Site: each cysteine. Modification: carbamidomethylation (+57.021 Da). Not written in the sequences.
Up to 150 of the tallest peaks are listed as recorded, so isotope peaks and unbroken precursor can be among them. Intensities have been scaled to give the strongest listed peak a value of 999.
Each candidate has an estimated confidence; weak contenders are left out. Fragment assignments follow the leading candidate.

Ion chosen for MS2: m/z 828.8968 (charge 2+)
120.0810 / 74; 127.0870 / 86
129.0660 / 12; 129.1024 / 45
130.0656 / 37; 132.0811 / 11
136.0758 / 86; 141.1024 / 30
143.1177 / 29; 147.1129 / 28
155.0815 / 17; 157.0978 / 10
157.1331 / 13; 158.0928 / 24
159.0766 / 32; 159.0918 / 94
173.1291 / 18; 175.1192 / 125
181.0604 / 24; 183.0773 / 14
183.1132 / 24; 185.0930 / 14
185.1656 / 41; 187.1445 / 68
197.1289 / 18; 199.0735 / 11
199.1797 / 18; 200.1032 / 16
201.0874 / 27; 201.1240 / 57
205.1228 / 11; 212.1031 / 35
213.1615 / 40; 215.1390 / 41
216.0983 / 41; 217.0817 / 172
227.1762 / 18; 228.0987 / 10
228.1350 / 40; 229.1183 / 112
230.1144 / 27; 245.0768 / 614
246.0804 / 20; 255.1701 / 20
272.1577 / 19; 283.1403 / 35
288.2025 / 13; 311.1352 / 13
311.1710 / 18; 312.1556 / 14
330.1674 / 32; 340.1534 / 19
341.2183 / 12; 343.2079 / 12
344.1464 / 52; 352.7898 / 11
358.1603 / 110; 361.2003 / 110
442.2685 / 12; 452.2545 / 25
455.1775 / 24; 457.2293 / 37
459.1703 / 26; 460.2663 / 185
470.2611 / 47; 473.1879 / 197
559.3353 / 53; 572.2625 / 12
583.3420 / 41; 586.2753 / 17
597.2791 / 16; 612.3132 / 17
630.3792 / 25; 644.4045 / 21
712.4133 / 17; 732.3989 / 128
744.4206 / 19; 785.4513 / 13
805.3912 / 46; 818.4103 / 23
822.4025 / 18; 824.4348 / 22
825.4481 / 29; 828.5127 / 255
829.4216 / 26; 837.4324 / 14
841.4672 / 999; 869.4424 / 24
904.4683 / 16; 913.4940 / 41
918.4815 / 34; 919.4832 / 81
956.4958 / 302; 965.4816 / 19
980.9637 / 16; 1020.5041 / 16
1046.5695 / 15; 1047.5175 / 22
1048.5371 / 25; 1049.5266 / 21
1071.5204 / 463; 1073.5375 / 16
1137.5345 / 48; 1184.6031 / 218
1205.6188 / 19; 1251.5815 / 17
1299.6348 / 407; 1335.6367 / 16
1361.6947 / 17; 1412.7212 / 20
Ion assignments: y1 = 175.1192, y2 = 361.2003, y3 = 460.2663, y4 = 559.3353, y5 = 630.3792, y6 = 744.4206, y7 = 841.4672, y8 = 956.4958, y9 = 1071.5204, y10 = 1184.6031, y11 = 1299.6348, y12 = 1412.7212, b2 = 245.0768, b3 = 358.1603, b4 = 473.1879, b5 = 586.2753, y1-NH3 = 158.0928, y7-NH3 = 824.4348, b3-H2O = 340.1534, b4-H2O = 455.1775, a2 = 217.0817, a3 = 330.1674, internal ID-CO = 201.1240, internal PN = 212.1031, internal ID = 229.1183, internal PNA = 283.1403, internal DLD = 344.1464, internal IDLD = 457.2293, internal DLDD = 459.1703, imm(W) = 159.0918, b2+i = 246.0804
Putative peptide: DEIDLDDPNAVVWR
Chance of being right: 0.99
Modified residues: none
Chemical formula: C72H109N19O26
Monoisotopic mass: 1655.7791 Da
Explained intensity: 66%
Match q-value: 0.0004
Precursor neutral mass: 1655.779 Da
Stretches of unproven order: D1-E2

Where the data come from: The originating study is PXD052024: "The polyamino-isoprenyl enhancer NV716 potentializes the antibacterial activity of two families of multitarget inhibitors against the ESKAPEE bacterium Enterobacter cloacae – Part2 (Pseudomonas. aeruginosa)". Organism: Pseudomonas aeruginosa BWHPSA046. Conditions of this sample: strain: PAO1; material: total cell lysate; extract: streptavidin enrichment of desthiobiotin-clicked proteins. The digesting enzyme was trypsin. Instrument used: Q Exactive Plus. Peaks come from MaxQuant's processed lists, in which most multiply charged fragments are given as 1+.